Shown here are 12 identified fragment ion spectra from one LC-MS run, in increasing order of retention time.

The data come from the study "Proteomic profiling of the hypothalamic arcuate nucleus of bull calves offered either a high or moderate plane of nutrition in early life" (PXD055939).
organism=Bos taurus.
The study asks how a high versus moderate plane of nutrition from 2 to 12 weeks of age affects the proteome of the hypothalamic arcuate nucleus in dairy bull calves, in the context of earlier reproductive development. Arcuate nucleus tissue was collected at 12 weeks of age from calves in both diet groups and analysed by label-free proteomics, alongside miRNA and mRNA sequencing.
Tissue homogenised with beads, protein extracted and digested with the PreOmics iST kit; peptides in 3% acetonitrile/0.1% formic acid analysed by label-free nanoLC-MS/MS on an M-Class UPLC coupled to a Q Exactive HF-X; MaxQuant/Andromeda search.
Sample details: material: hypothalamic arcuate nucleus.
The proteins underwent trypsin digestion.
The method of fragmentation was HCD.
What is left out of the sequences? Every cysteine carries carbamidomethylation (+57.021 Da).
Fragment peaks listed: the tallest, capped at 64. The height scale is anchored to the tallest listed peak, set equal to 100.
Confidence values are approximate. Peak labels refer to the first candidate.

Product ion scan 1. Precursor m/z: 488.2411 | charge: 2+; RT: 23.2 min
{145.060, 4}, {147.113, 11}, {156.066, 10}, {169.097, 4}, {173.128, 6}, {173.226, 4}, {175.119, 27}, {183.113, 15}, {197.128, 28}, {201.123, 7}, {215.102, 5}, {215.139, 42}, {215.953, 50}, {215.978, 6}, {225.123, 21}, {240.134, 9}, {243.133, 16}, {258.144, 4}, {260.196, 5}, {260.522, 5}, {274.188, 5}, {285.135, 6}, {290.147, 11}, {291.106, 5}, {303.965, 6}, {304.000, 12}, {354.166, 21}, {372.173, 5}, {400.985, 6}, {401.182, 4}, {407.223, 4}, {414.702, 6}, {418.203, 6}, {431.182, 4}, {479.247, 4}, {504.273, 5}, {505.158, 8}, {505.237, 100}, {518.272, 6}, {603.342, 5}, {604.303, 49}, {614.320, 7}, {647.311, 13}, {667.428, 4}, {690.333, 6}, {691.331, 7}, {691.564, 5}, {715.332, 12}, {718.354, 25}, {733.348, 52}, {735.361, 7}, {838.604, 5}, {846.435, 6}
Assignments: y1 +R (175.119) | y2 +D (290.147) | y3 +Q (418.203) | y4 +S (505.237) | y5 +V (604.303) | y6 +E (733.348) | y7 +L (846.435) | b2 +EL (243.133) | b3 +E (372.173) | y3-NH3 (401.182) | y6-H2O (715.332) | b2-H2O (225.123) | b3-H2O (354.166) | a2 (215.139)
Proposed sequence: ELEVSQDR (0.99)
Protein: Nucleoprotein TPR (TPR, A0AAA9T4R9)

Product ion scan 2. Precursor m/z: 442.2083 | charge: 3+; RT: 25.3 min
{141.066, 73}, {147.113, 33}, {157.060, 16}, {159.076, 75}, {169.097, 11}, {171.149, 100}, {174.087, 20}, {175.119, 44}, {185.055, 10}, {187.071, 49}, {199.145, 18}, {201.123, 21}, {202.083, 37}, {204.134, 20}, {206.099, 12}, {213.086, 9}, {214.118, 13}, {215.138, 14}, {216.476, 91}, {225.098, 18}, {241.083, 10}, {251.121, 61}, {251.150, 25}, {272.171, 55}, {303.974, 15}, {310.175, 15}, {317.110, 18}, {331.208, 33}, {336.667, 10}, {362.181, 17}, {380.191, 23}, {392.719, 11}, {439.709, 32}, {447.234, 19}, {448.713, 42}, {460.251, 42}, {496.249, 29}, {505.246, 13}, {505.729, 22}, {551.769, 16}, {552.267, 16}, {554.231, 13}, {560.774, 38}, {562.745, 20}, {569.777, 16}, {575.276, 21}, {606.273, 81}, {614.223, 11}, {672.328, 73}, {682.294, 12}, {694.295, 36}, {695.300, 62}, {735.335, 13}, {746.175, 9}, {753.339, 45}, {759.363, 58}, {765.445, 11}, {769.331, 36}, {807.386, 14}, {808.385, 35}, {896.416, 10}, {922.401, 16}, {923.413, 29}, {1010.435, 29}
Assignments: y1 +R (175.119) | y3 +GV (331.208) | y4 +E (460.251) | y5 +D (575.276) | y6 +P (672.328) | y6 2+ (336.667) | y7 +S (759.363) | y8 +H (896.416) | y8 2+ (448.713) | y10 2+ +EL (569.777) | b2 +GE (187.071) | y8-H2O 2+ (439.709) | y9-H2O 2+ (496.249) | y10-H2O 2+ (560.774) | a2 (159.076) | internal ELH-H2O (362.181) | internal ELH (380.191)
Proposed sequence: GEELHSPDEGVR (0.99)
Protein: Importin 9 (IPO9, G5E567)

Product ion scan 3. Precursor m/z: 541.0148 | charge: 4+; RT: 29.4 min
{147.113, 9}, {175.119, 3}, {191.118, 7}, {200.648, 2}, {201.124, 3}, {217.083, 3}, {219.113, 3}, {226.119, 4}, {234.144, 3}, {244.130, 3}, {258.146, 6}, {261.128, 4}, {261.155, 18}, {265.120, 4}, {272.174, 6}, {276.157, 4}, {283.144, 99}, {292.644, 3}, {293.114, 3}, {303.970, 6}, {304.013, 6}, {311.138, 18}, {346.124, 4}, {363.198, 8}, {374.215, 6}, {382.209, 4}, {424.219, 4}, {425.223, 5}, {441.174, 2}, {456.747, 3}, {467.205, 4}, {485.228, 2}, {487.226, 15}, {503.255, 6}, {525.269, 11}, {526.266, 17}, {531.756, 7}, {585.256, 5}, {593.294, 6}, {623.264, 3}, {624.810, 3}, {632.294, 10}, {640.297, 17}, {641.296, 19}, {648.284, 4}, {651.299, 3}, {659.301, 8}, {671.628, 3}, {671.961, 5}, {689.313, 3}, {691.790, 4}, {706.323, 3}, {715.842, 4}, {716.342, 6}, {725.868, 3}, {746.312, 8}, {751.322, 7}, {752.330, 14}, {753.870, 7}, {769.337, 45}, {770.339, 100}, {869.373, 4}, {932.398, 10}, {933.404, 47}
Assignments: y1 +R (175.119) | y4 +GAA (374.215) | y5 +E (503.255) | y6 +E (632.294) | y15 2+ (753.870) | b5 (487.226) | b6 2+ +P (292.644) | b14 2+ (659.301) | b15 2+ +L (715.842) | b15 2+ isotope (716.342)
Proposed sequence: RGSGEPAGPADHGQLVEEGAAR (0.90)
Protein: Caskin-1 (CASKIN1, F1MB71)
Likely also present: FYEDTYNK (2+), giving y1 (147.113) | y2 (261.155) | b2 (311.138) | y3 (424.219) | y4 (525.269) | y5 (640.297) | y6 (769.337) | y7 (932.398)

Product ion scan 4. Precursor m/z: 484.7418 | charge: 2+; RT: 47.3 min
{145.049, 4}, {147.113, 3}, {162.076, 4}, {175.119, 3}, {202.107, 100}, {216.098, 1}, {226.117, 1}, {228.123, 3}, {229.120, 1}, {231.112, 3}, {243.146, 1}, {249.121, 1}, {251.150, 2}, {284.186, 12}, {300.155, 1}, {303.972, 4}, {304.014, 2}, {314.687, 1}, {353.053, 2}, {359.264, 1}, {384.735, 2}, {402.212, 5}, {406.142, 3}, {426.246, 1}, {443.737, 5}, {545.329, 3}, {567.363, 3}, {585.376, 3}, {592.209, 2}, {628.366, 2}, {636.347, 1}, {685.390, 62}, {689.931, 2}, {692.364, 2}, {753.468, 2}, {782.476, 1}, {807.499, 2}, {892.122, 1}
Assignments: y1 +K (147.113) | y3 +LV (359.264) | y5 +AD (545.329) | y6 +M[Oxidation] (692.364) | y6-CH4SO (628.366) | b3-H2O (406.142) | b5-H2O (592.209) | a2 (249.121)
Proposed sequence: EFM[Oxidation]ADLVK (0.90)
Protein: Metallophosphoesterase MPPED2 (MPPED2, A5PJ77)

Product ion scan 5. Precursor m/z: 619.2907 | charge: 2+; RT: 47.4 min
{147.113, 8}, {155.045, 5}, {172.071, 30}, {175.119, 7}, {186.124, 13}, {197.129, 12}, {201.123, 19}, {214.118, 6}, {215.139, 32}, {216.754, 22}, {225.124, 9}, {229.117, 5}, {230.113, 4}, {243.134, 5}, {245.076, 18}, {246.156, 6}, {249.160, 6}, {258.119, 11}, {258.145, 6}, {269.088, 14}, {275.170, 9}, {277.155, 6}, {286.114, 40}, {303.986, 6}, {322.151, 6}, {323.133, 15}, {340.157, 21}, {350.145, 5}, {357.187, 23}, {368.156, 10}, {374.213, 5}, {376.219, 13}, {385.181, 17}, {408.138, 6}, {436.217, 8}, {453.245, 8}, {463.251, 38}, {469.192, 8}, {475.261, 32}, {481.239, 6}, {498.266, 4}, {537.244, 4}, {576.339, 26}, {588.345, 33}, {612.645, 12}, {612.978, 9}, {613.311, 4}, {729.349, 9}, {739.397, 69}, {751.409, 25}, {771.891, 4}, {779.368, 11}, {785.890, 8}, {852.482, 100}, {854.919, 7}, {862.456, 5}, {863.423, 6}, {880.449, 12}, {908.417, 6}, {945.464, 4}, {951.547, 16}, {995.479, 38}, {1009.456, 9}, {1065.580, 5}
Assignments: y1 +R (175.119) | y2 +A (246.156) | y5 +M[Oxidation]SG (537.244) | y7 +EI (779.368) | y8 +E (908.417) | y9 +T (1009.456) | b2 +DI (229.117) | y9-CH4SO (945.464) | a2 (201.123)
Proposed sequence: DITEEIM[Oxidation]SGAR (0.90)
Protein: Eukaryotic translation initiation factor 4 gamma 1 (EIF4G1, F1MX04)
Likely also present: GNNVLYISTQK (2+), giving y1 (147.113) | b2 (172.071) | y2 (275.170) | b3 (286.114) | y3 (376.219) | b4 (385.181) | y4 (463.251) | b5 (498.266) | y6 (739.397) | y7 (852.482) | y8 (951.547)

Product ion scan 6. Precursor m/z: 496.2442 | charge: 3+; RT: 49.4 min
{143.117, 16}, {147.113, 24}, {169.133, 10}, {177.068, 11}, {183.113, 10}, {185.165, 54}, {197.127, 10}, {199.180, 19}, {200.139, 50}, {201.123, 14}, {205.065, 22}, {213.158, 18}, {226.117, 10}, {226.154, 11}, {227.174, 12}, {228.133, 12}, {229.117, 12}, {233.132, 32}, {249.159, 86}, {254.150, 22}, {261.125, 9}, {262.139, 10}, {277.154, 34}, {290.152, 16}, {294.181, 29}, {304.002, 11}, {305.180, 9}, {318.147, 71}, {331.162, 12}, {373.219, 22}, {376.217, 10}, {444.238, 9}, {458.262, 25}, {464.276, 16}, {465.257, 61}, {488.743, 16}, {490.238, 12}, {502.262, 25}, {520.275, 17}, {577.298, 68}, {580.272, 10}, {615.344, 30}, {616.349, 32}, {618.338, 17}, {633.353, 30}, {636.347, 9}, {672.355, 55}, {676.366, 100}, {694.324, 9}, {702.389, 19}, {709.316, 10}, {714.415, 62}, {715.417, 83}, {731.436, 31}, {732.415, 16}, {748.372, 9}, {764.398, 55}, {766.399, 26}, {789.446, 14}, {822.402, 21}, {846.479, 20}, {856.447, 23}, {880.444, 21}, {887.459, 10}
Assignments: y1 +K (147.113) | y2 +D (262.139) | y4 +PV (458.262) | y12 2+ (694.324) | b2 +VT (201.123) | b2-H2O (183.113) | parent-H2O 3+ (490.238)
Proposed sequence: VTSDHINFDPVDK (0.90)
Protein: Interleukin 6 cytokine family signal transducer (IL6ST, E1BD36)

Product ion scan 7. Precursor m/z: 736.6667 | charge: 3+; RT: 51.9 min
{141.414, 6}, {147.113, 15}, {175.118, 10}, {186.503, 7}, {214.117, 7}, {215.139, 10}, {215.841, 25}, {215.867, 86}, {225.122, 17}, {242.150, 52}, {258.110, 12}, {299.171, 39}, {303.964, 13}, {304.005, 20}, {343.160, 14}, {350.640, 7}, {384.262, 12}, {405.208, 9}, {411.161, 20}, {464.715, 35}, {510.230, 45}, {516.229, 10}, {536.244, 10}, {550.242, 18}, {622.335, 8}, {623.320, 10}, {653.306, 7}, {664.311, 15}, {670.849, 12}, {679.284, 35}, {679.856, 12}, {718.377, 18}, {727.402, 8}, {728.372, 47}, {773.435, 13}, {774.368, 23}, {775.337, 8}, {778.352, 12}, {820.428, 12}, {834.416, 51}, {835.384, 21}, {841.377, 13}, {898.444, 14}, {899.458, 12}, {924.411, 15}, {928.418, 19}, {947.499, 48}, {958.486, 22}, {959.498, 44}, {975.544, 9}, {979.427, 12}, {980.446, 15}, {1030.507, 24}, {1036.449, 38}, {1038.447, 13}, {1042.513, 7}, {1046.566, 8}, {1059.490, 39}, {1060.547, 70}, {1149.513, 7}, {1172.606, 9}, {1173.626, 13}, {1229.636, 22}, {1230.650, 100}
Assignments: y1 +R (175.118) | y4 +SQC (550.242) | y5 +E (679.284) | y6 +V (778.352) | y7 +G (835.384) | y9 +GS (979.427) | y10 +G (1036.449) | b9 (928.418) | b9 2+ (464.715)
Proposed sequence: TAIHTAAM[Oxidation]DMLGGSGVESQCR (0.90)
Protein: Hydroxysteroid dehydrogenase-like protein 2 (HSDL2, A4FUZ6)

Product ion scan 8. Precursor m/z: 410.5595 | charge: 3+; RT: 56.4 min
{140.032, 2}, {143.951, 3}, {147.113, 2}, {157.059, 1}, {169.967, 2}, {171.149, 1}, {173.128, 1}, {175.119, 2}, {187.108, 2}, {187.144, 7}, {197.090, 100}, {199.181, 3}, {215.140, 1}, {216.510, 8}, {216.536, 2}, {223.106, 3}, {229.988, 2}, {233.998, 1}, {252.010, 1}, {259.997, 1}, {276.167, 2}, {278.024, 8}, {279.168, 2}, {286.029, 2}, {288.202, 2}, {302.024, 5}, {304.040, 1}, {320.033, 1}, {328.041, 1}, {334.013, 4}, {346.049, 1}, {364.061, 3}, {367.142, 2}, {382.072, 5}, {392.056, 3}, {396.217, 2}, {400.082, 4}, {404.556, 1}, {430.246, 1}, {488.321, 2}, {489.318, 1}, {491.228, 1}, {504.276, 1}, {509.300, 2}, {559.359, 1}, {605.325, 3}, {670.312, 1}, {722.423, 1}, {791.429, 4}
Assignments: y1 +R (175.119) | y2 +L (288.202) | y4 +SL (488.321) | y5 +A (559.359) | y6 +Y (722.423) | y7 2+ +H (430.246) | b4-NH3 (491.228) | parent-H2O 3+ (404.556)
Proposed sequence: QELHYASLLR (0.90)
Protein: Leukocyte specific transcript 1 (A0ABI0NN38)

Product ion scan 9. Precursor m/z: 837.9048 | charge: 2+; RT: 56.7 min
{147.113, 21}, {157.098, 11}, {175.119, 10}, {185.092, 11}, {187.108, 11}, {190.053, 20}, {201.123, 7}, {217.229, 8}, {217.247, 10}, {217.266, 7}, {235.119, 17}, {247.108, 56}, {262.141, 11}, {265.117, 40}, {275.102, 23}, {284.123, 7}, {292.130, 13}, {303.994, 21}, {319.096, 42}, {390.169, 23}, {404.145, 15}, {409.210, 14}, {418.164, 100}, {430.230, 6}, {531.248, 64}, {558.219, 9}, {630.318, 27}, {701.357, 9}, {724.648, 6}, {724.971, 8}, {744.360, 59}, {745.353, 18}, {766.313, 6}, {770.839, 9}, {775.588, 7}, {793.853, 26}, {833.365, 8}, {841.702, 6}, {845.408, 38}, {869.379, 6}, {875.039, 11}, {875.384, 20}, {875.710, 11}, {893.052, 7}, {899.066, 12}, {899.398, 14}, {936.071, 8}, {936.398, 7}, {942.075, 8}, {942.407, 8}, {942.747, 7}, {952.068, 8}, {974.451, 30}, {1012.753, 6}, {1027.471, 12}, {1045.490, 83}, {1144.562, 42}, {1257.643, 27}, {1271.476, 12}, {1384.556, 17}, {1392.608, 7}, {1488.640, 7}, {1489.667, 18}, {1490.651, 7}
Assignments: y1 +R (175.119) | y6 (744.360) | y7 +T (845.408) | y8 +E (974.451) | y9 +A (1045.490) | y10 +V (1144.562) | y11 +L (1257.643) | b1 +[Acetyl]-M[Oxidation] (190.053) | b2 +E (319.096) | b3 +V (418.164) | b4 +L (531.248) | b5 +V (630.318) | b6 +A (701.357) | y9-H2O (1027.471) | a3 (390.169) | internal PS-CO (157.098) | internal PS (185.092)
Proposed sequence: [Acetyl]-M[Oxidation]EVLVAETPSQQER (0.99)
Protein: Paralemmin-1 (PALM, F1N3Q4)

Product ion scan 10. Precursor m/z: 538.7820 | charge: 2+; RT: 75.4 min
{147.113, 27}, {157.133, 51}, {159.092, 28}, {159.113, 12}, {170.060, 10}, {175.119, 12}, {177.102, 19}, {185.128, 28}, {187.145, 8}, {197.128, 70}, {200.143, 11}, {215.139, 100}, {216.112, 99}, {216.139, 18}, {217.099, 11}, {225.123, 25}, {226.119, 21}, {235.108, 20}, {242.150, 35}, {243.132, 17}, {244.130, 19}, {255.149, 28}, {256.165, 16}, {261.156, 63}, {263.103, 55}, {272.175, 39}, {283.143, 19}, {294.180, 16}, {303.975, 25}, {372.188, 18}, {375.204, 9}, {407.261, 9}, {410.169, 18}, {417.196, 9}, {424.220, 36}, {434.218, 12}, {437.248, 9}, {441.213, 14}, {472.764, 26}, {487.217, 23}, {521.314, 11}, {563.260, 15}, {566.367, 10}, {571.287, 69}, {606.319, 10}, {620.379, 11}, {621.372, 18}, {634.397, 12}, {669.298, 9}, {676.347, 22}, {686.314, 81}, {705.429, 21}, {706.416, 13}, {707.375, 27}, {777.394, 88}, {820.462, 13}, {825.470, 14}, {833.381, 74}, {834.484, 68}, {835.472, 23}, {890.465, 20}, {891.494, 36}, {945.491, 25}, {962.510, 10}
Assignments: y1 +R (175.119) | y3 +VC (434.218) | y4 +E (563.260) | y5 +L (676.347) | y6 +T (777.394) | y7 +L (890.465) | y3-NH3 (417.196) | a2 (272.175) | Imm-W (159.092)
Proposed sequence: WLTLEVCR (0.90)

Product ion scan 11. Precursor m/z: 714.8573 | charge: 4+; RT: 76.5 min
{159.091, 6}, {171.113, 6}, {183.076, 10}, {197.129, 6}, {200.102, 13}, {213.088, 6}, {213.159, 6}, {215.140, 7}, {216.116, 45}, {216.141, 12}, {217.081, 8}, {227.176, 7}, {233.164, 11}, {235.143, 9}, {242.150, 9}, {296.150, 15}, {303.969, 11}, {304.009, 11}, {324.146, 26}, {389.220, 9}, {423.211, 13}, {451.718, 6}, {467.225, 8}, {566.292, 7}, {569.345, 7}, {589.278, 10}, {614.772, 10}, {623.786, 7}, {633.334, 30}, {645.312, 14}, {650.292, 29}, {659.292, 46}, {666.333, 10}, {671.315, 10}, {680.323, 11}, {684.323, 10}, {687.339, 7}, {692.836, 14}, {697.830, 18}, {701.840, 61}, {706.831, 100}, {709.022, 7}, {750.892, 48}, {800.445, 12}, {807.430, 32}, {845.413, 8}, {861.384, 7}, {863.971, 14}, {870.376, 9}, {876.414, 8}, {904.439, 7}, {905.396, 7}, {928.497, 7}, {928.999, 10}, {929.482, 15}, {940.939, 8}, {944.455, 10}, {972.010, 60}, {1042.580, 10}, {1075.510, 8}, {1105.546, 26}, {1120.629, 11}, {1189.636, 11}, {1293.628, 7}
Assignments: y5 (633.334) | y7 +PD (845.413) | y7 2+ (423.211) | y8 2+ +G (451.718) | y12 2+ (697.830) | b4 (467.225) | b5 +V (566.292) | b17 2+ (904.439)
Proposed sequence: EHTVVGPALAAYRPEDTFGPDPTM[Oxidation]IR (0.90)
Protein: CCN family member 2 (CCN2, O18739)

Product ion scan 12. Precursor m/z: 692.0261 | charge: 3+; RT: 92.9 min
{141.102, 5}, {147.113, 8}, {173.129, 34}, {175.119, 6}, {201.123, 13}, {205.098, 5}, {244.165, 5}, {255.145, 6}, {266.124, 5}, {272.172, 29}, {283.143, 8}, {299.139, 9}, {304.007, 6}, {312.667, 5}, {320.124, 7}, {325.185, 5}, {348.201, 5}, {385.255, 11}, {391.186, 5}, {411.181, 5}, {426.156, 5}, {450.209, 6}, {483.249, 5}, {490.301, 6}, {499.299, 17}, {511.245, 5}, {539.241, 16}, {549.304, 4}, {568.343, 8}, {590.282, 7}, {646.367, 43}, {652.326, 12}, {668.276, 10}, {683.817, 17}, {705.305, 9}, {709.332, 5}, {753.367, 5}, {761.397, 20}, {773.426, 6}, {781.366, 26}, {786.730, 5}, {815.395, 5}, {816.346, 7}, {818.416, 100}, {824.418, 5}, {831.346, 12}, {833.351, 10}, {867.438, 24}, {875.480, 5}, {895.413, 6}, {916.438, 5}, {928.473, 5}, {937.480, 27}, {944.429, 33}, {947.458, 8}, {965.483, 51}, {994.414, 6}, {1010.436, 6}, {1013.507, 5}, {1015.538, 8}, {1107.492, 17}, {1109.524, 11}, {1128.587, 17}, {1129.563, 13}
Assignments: y1 +K (147.113) | y3 +DE (391.186) | y5 +AQ (590.282) | y6 +D (705.305) | y7 +Q (833.351) | y16 2+ (937.480) | b2 +SI (201.123) | b9 (1015.538) | y7-NH3 (816.346) | y16-H2O 2+ (928.473) | a2 (173.129)
Proposed sequence: SITVTRLEDLLQDAQDEK (0.90)
Protein: Plectin (PLEC, A0A3Q1MRS3)